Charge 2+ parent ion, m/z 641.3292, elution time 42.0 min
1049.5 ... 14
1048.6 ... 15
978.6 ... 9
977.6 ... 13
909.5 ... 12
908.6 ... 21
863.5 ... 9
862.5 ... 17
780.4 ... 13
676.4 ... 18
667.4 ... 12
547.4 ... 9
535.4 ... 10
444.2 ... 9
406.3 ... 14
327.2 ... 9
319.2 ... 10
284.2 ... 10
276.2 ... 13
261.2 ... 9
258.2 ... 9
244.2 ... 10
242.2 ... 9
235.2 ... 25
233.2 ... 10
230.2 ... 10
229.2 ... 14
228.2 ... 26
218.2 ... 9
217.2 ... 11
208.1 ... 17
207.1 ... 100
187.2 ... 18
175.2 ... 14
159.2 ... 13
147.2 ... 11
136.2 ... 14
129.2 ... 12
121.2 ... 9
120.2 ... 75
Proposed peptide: GGLFGALMESTAK, probability 95%
Calculated mass: 1280.6435 Da | Matched intensity: 24% | From protein: AFG3-like protein 2 (552166, A0A7M7RAK7) | Location: 277-289 | Observed mass: 1280.644 Da | Order not shown by the fragments: G1-L3, F4-M8, T11-A12
Peak identities: immonium F (120.2) | y1-H2O (129.2) | y1 (147.2) | b3 (228.2) | y3 (319.2) | y4 (406.3) | y5 (535.4)

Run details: Sample organism: Apis mellifera. Conditions of this sample: material: hemocytes; extract: cell-surface tryptic shaving peptides. The protein sample was treated with trypsin for digestion. Mass spectrometer Orbitrap Exploris 240, fragmentation HCD. MS2 resolution: low (0.5 m/z tolerance).